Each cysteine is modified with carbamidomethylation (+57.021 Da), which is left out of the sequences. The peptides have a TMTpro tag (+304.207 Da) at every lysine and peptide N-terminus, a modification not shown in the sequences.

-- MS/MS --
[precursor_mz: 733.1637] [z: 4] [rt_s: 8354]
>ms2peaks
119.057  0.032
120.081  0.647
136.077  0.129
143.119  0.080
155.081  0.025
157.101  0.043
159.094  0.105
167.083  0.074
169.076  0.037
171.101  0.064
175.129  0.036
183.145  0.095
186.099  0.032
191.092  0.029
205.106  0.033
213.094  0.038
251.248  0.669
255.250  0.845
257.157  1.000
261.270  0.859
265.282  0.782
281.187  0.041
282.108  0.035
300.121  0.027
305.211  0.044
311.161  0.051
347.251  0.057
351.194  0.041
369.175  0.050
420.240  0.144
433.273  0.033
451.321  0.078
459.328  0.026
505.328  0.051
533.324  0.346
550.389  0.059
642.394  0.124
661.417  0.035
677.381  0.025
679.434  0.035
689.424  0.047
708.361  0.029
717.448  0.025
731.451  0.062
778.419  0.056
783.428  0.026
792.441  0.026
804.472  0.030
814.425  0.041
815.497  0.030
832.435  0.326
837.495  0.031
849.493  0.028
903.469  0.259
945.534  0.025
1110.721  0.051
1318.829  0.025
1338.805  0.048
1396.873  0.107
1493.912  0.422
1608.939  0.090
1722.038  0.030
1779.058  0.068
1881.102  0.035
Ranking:
#1 DIPSDAFTGLDPLGDKEVK (0.99)
Modifications: only the fixed ones
Calculated mass: 2928.6266 Da
Backbone bonds with an ion: 13 of 18
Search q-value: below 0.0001
Order taken from the database: P3-D5, F7-T8, G14-K16
Explained peaks:
  451.32 y(1)
  550.39 y(2)
  679.43 y(3)
  642.39 y(6)^2+
  1396.87 y(7)
  1493.91 y(8)
  1608.94 y(9)
  1722.04 y(10)
  1779.06 y(11)
  420.24 b(1)
  533.32 b(2)
  832.44 b(5)
  903.47 b(6)
  661.42 y(3)-H2O
  814.43 b(5)-H2O
  505.33 a(2)
  282.11 int. PSD-H2O
  300.12 int. PSD
  677.38 int. DKE
  815.50 int. PLGDK
  120.08 immonium F

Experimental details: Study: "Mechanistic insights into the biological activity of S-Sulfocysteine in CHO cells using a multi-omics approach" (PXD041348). The specimen is from Cricetulus griseus. Peptides were generated by digestion with trypsin. The instrument was timsTOF Pro.